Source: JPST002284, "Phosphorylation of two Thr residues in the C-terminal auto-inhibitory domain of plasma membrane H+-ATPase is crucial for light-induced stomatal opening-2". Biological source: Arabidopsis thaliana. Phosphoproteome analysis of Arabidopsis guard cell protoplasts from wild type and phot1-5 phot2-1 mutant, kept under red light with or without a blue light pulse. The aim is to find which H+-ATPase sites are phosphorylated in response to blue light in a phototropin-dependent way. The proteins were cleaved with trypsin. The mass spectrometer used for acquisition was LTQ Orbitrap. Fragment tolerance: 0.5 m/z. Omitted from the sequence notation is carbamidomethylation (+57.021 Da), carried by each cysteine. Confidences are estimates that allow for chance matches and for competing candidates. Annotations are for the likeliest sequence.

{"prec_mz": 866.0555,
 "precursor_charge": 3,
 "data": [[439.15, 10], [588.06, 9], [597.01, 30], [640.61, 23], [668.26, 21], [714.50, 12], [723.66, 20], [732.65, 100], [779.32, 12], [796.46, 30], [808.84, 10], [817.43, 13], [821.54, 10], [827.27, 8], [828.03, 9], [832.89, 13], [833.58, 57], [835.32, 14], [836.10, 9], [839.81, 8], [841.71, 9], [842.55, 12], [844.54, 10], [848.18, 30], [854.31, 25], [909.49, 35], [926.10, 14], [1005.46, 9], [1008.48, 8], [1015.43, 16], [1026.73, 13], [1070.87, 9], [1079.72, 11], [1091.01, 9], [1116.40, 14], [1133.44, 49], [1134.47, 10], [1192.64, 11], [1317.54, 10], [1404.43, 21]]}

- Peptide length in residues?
  24 amino acid residues.

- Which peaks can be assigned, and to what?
  439.15  y3 +S[Phospho]PR
668.26  y5 +TQ
909.49  y7 +LQ
1008.48  y8 +V
1192.64  y10 +PS
597.01  y10²⁺
640.61  y11²⁺ +S
732.65  y13²⁺ +PS
854.31  y15²⁺ +DQ
926.10  y17²⁺ +GS
1026.73  y19²⁺ +NS
1091.01  y20²⁺ +E
1005.46  b10
1133.44  b11 +Q
1317.54  b13 +PS
1404.43  b14 +S
844.54  b17²⁺ +PSV
1015.43  b20²⁺ +LQT
1079.72  b21²⁺ +Q
779.32  y6-NH3
1116.40  b11-NH3
796.46  y6 or y14²⁺
833.58  p-H3PO4³⁺
1134.47  b11+i

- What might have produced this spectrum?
  TNSIENSGSDQPSSPSVLQTQS[Phospho]PR
Reliability: 98%